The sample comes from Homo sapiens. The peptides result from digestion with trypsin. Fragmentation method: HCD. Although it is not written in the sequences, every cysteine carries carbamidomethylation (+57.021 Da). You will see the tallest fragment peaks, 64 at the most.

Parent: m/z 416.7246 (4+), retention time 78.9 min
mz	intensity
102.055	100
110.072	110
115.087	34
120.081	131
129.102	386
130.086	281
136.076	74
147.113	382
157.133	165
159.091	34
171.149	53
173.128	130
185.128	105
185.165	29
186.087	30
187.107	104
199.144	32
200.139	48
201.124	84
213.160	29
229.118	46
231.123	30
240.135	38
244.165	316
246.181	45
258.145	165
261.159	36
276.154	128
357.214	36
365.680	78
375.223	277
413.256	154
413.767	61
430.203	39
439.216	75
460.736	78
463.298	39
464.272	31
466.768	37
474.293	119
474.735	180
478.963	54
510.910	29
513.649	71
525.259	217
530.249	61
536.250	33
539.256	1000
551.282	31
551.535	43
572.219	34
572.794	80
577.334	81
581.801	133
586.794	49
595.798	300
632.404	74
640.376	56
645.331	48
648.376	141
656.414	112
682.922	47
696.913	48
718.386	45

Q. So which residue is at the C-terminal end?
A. Lysine (K).

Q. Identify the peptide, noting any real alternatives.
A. TRGDGSRFAELVVEK
Reliability: 99%

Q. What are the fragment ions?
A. b10++ (539.26) | y1-H2O (129.10) | y1 (147.11) | b11++ (595.80) | y1-NH3 (130.09) | y3 (375.22) | b9++ (474.74) | y2-H2O (258.15) | immonium F (120.08) | y2 (276.15) | y4 (474.29) | immonium E (102.06) | internal VE-CO (201.12) | b7++ (365.68) | b8++ (439.22) | b10-H2O++ (530.25) | internal VV-CO (171.15) | b11-H2O++ (586.79) | b12++ (645.33) | internal VE (229.12) | b4 (430.20) | y3-H2O (357.21) | internal VV (199.14) | internal LV (213.16) | internal LV-CO (185.17)

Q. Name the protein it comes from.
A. Protocadherin-19 (PCDH19, Q8TAB3), residues 180 to 194.